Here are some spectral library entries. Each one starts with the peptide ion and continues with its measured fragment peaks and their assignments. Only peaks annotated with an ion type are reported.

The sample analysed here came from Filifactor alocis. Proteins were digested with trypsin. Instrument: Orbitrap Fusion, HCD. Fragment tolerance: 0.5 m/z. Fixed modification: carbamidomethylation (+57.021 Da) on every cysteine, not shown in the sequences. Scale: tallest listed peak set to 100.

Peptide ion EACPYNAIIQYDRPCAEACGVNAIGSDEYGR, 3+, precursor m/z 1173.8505
183.1 7 b2-H2O
361.1 19 b3
395.1 7 y3
524.3 15 y4
718.3 10 b6-NH3
783.3 25 y7
784.4 11 y7 M+1
788.2 29 b7-H2O
806.2 8 b7
896.4 16 y8
901.2 7 b8-H2O
919.3 8 b8
963.2 8 y18(2+)
967.4 12 y9
968.3 6 y9 M+1
1041.5 21 y19(2+)
1054.2 11 y28(3+)
1081.3 19 y10
1082.3 9 y10 M+1
1099.2 37 y20(2+)
1107.4 42 y29(3+)
1180.5 40 y11
1181.4 23 y11 M+1
1244.7 61 y22(2+)
1301.3 100 y23(2+)
1357.7 70 y24(2+)
1393.3 45 y25(2+)
1450.2 35 y26(2+)
1580.3 81 y28(2+)
Assignment confidence: 0.99

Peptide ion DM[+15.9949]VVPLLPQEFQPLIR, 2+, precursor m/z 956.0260
263.0 60 b2
334.1 4 a3
362.0 91 b3
363.1 15 b3 M+1
433.2 13 a4
461.2 27 b4
462.2 6 b4 M+1
498.3 5 y4
564.4 9 y9(2+)
626.3 4 y5
671.4 4 b6
726.1 19 y12(2+)
784.4 14 b7
902.5 5 y7
1110.6 9 y9-NH3 or a10
1127.5 90 y9
1128.5 65 y9 M+1
1240.6 18 y10
1241.6 11 y10 M+1
1450.7 100 y12
1451.7 90 y12 M+1
Assignment confidence: 0.99